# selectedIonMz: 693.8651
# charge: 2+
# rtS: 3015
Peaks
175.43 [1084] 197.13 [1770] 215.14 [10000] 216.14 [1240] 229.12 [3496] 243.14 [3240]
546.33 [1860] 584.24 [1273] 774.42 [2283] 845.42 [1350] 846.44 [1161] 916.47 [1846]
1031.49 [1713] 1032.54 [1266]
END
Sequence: EILDAANNTGAAVK (low, 60%)
Precursor neutral mass: 1385.716 Da
Matched peaks: y6 (546.33), y8 (774.42), b2 (243.14), a2 (215.14), int(LD) (229.12)

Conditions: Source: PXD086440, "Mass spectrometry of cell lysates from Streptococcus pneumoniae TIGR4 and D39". The study's record names Streptococcus pneumoniae TIGR4 and Streptococcus pneumoniae D39. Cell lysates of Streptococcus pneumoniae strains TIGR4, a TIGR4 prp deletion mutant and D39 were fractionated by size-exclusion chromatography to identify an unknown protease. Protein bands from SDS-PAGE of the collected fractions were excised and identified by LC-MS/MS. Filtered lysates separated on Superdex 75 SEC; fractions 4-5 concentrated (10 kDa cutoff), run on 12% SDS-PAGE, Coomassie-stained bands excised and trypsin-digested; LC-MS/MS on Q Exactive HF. Cleavage enzyme: trypsin. Acquisition instrument: Q Exactive HF.